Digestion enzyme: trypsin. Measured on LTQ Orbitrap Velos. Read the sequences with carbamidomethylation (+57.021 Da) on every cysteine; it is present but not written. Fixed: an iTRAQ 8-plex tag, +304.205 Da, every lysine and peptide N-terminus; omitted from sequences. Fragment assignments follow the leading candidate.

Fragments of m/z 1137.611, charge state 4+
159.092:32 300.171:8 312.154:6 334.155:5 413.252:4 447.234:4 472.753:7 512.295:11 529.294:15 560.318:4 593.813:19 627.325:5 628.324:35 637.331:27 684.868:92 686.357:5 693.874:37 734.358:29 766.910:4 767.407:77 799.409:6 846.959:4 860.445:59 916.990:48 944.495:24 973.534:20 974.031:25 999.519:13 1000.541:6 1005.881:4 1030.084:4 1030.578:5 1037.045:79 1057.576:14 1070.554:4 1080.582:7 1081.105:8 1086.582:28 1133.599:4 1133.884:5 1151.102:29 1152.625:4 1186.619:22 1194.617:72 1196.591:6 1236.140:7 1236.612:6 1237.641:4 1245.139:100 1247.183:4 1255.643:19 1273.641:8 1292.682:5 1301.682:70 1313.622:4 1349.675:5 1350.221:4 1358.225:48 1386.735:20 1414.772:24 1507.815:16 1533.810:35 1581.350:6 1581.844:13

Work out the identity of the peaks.
y4 (512.295); y5 +D (627.325); y7 +TA (799.409); y9 +SL (999.519); y12 +QAD (1313.622); y16²⁺ (1037.045); y17²⁺ +V (1086.582); y18²⁺ +E (1151.102); y19²⁺ +S (1194.617); y20²⁺ +T (1245.139); y21²⁺ +L (1301.682); y22²⁺ +L (1358.225); y23²⁺ +L (1414.772); y24²⁺ +W (1507.815); y25²⁺ +F (1581.350); b5 (734.358); b7 +PL (944.495); b8 +L (1057.576); b9 +E (1186.619); b10 +S (1273.641); b11 +L (1386.735); b12 +F (1533.810); y20-H2O²⁺ (1236.140); y20-NH3²⁺ (1236.612); y21-H2O²⁺ (1292.682); b10-H2O (1255.643); WL internal (300.171); FW internal (334.155); WLL internal (413.252); LFWL internal (560.318); imm(W) (159.092); y25²⁺ 13C (1581.844)

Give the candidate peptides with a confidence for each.
AGDGEPLLESLFWLLLTSEVPTKEQADSLTADLHSR - 99%

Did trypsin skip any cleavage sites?
Yes: after K23 (1 in all).

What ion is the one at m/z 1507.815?
The ion observed at m/z 1507.815 is y24²⁺. It represents the last 24 residues (WLLLTSEVPTKEQADSLTADLHSR), charge 2+.

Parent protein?
Citrate synthase (PHATRDRAFT_30145, B7G9P5), residues 116 to 151.